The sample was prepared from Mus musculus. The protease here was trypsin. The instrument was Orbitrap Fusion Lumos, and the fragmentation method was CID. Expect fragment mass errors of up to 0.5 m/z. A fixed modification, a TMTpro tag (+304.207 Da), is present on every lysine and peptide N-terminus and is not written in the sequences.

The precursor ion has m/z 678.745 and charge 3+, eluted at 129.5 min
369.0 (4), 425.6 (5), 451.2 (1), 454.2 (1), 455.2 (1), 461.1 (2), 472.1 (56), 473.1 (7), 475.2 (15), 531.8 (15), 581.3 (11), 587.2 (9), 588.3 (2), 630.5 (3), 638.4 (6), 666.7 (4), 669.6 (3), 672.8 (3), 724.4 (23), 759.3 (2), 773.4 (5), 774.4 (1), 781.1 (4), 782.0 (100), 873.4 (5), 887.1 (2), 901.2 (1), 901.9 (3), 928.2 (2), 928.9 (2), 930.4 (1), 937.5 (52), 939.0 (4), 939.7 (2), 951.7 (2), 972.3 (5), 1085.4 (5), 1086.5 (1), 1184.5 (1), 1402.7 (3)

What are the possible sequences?
KLVIVNGDDPLSR (very strong)

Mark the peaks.
b1^2+ at 369.0, b2^2+ at 425.6, y4 at 472.1, y4 isotope at 473.1, b3^2+ at 475.2, b4^2+ at 531.8, b5^2+ at 581.3, y5 at 587.2, y5 isotope at 588.3, b6^2+ at 638.4, b7^2+ at 666.7, prec-18^3+ at 672.8, b8^2+ at 724.4, y7 at 759.3, b9^2+ at 782.0, y8 at 873.4, y9 at 972.3, y10 at 1085.4, y10 isotope at 1086.5, y11 at 1184.5

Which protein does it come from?
DNA-directed RNA polymerase II subunit RPB1 (Polr2a, P08775), residues 1019 to 1031.

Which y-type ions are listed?
y4, y5, y7, y8, y9, y10 and y11.